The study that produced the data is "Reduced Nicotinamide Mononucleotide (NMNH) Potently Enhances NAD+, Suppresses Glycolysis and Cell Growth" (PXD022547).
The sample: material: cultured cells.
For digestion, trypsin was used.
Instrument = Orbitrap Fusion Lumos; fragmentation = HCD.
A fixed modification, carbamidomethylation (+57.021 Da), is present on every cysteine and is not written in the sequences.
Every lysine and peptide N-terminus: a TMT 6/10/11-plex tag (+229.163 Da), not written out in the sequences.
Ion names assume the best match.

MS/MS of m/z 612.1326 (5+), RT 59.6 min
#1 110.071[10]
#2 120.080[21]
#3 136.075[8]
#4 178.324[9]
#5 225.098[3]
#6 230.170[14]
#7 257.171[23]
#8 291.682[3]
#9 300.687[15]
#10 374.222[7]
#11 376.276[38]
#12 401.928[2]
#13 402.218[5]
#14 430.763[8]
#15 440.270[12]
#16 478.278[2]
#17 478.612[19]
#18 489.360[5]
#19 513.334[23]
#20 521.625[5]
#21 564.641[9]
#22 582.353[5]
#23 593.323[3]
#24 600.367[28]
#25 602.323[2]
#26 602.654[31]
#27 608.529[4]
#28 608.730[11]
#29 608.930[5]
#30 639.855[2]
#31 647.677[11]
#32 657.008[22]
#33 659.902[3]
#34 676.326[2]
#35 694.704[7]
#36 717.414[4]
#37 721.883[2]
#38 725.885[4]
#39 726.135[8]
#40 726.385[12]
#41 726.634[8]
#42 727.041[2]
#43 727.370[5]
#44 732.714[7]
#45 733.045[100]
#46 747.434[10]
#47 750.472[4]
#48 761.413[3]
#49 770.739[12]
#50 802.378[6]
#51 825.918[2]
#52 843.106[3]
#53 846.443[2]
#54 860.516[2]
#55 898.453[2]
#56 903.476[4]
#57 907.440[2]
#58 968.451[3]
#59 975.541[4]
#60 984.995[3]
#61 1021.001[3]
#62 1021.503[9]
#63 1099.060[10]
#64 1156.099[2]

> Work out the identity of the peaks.
376.28 is y1 +K, 513.33 is y2 +H, 257.17 is y2^2, 600.37 is y3 +S, 300.69 is y3^2, 747.43 is y4 +F, 374.22 is y4^2, 860.52 is y5 +L, 430.76 is y5^2, 975.54 is y6 +D, 402.22 is b2 +GD, 401.93 is b5^3 +SKK, 659.90 is b6^2 +D, 440.27 is b6^3, 717.41 is b7^2 +D, 478.61 is b7^3, 521.63 is b8^3 +E, 564.64 is b9^3 +E, 903.48 is b10^2 +N, 602.65 is b10^3, 657.01 is b11^3 +Y, 694.70 is b12^3 +L, 1099.06 is b13^2 +D, 733.05 is b13^3, 770.74 is b14^3 +L, 582.35 is y3-18, 291.68 is y3-18^2, 608.53 is parent-18^5, 608.73 is parent-17^5, 225.10 is internal SH, 110.07 is imm(H), 120.08 is imm(F), 136.08 is imm(Y), 230.17 is cleaved tag, 608.93 is parent-17^5 iso1

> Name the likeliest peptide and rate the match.
GDSKKDDEENYLDLFSHK - secure, 99%